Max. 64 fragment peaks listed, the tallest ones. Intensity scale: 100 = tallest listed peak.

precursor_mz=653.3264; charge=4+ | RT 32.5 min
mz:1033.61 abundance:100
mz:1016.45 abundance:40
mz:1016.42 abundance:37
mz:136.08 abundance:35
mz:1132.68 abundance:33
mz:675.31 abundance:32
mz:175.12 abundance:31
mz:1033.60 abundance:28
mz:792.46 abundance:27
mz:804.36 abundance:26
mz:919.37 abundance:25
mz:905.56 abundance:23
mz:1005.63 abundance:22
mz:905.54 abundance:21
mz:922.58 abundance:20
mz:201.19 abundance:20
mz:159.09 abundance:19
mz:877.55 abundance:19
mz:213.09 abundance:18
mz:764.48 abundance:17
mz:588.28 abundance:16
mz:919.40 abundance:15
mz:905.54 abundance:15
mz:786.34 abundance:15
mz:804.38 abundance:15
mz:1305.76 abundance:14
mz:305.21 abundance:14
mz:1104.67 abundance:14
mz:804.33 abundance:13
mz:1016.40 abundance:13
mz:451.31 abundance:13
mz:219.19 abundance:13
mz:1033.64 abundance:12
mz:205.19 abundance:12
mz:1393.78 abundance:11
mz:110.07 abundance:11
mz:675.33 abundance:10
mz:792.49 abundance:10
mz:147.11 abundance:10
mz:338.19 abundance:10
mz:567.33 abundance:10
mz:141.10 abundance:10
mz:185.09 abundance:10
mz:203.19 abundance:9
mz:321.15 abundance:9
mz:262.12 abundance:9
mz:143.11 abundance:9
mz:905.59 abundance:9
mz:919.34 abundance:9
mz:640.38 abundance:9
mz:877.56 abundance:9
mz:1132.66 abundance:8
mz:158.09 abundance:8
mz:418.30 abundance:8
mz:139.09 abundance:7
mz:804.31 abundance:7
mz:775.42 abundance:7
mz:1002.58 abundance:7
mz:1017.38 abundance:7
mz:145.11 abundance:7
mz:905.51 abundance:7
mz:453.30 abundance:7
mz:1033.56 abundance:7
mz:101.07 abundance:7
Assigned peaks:
ion	m/z
y1	175.12
y2	338.19
y4	588.28
y5	675.31
y6	804.36
y7	919.37
y8	1016.42
b4	792.46
b5	905.56
b6	1033.61
b7	1132.68
b8 2+	640.38
b9	1393.78
y1-NH3	158.09
y2-NH3	321.15
y6-H2O	786.34
a5	877.56
int SP	185.09
int PD	213.09
int FN	262.12
Y immonium	136.08
intact tag	305.21
Possible identities:
  [iTRAQ8plex]-RSPFLQVFNNSPDESSYYR (99%)
PTMs: an iTRAQ 8-plex tag on the N-terminus
Precursor mass error: -2.0 ppm
Backbone bonds with an ion: 13 of 18
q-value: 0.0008
Order not fixed by the main ion series: R1-F4, N10-S11, S16-Y17

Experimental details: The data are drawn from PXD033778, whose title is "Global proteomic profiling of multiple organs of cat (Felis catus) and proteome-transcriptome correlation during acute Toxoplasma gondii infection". The material is from Felis catus. Conditions of this sample: time: 7 days post-infection. Protease: trypsin. Instrument = TripleTOF 5600.